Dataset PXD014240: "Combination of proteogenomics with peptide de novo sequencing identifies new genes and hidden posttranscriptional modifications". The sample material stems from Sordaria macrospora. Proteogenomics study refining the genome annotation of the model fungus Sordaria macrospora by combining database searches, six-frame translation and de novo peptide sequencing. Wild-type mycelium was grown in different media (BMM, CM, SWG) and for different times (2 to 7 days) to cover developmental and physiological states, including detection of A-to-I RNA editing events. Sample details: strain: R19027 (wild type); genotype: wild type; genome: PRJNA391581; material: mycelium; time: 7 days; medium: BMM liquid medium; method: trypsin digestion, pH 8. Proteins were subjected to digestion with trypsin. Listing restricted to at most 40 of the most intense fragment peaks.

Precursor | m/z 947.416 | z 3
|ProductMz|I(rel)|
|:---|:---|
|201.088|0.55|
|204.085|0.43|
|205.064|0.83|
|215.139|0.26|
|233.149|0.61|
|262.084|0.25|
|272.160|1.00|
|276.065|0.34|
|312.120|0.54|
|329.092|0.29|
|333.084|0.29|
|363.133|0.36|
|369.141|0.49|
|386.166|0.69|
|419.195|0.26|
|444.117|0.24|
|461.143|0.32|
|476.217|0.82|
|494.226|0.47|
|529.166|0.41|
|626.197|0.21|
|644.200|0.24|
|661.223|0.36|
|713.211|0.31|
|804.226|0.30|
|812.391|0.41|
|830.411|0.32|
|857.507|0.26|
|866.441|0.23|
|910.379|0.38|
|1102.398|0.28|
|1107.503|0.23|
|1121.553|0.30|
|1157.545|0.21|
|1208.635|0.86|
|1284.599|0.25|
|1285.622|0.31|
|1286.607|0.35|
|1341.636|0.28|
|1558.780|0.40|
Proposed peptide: EAEGC(cam)DC(cam)LQGFQITHSLGGGTGAGM(ox)GTL
ID confidence: 60%
Next best: nothing close
Measured neutral mass: 2839.226 Da
Ion assignments:
mz,ion
201.088,b2
215.139,y2-H2O
233.149,y2
262.084,GM(ox)G internal
272.160,y3-H2O
312.120,b3-H2O
333.084,GC(cam)D internal
363.133,GM(ox)GT internal
369.141,b4-H2O
419.195,y4-H2O
476.217,y5-H2O
494.226,y5
529.166,b5-H2O
644.200,b6-H2O
804.226,b7-H2O
1102.398,b10-H2O